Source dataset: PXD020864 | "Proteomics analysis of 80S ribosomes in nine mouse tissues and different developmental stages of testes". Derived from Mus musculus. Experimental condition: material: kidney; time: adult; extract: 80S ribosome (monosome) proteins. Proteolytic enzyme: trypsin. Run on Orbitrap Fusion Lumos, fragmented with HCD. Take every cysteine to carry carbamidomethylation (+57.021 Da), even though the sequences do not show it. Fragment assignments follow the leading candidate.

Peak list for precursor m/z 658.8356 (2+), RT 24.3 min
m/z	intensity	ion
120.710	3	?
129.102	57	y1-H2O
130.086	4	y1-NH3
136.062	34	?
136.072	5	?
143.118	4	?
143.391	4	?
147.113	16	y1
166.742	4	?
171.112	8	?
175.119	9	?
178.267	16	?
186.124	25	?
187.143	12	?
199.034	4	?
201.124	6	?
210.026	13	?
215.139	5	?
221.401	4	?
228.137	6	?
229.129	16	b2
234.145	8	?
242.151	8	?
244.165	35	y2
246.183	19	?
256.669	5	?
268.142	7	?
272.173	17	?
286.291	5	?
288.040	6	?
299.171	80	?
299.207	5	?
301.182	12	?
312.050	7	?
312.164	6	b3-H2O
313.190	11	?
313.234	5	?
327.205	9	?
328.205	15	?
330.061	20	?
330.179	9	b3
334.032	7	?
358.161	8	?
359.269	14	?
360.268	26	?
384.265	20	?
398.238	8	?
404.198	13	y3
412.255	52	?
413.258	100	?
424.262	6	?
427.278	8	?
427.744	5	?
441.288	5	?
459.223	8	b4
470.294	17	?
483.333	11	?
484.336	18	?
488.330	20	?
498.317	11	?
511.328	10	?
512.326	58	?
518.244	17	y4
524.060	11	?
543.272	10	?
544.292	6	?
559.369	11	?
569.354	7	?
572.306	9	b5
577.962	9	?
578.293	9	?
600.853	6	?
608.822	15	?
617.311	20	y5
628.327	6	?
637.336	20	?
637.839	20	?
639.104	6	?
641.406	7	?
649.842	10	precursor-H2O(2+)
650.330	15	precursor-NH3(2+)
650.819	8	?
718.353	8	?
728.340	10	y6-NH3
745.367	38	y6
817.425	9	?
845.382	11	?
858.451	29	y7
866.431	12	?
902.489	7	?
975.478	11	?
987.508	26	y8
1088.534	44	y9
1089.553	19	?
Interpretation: GK[+43.0058]TEIQVNCPK - 45% or [+43.0058]-GKTEIQVNCPK - 45%
Positional isomers that this scan does not fully resolve.
Organism: Mus musculus